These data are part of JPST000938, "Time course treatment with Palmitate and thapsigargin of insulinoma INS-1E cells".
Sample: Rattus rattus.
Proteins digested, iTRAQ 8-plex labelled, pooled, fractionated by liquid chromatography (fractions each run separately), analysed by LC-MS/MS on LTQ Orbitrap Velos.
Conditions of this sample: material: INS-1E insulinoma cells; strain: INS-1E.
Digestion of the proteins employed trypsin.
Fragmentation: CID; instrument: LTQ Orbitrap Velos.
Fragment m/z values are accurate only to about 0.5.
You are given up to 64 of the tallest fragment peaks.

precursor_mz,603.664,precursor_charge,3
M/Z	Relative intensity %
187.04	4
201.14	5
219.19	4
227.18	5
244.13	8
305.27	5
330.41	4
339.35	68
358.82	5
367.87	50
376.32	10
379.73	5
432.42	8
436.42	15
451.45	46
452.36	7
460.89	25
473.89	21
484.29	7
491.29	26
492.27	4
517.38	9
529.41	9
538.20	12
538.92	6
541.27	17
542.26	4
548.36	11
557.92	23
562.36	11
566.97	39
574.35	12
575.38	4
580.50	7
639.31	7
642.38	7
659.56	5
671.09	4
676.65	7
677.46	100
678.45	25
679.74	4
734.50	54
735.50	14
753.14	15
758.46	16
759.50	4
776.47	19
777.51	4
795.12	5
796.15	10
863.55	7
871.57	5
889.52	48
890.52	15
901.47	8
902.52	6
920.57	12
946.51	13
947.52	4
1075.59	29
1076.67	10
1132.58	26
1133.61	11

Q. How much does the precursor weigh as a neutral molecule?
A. Neutral mass: 1807.970 Da; formula: (m/z − 1.00728) × 3.

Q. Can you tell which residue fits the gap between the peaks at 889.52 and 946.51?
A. Taking the difference yields 56.99, in agreement with glycine (G), residue mass 57.02.

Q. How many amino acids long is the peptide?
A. It contains 12 residues.

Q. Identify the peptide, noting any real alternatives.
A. (itraq8)-ADTPSLGEGPEK(itraq8), secure

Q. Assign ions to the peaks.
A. y3 = 677.46, y3^2 = 339.35, y4 = 734.50, y4^2 = 367.87, b6 = 889.52, y1 = 451.45, b9^2 = 566.97, b8 = 1075.59, b9 = 1132.58, b2 = 491.29, y6^2 = 460.89, y3 iso1 = 678.45, b9-H2O^2 = 557.92, b7^2 = 473.89, b5 = 776.47, b5-H2O = 758.46, b6 iso1 = 890.52, b6-H2O^2 = 436.42, y4 iso1 = 735.50, b7 = 946.51, y6 = 920.57, b3-H2O = 574.35, b8^2 = 538.20, y2-H2O = 562.36, b9 iso1 = 1133.61, b1 = 376.32, b8 iso1 = 1076.67, y7^2 = 517.38, b8-H2O^2 = 529.41, y5^2 = 432.42, y1 iso1 = 452.36, y5 = 863.55, y2 = 580.50, b6-H2O = 871.57, b5 iso1 = 777.51, b2 iso1 = 492.27, b7 iso1 = 947.52, b5-H2O iso1 = 759.50, b3-H2O iso1 = 575.38

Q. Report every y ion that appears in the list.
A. y1, y2, y3, y4, y5, y6 and y7.

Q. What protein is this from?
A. Syntaxin-binding protein 2 (Stxbp2, Q62753, Rattus norvegicus), residues 214 to 225.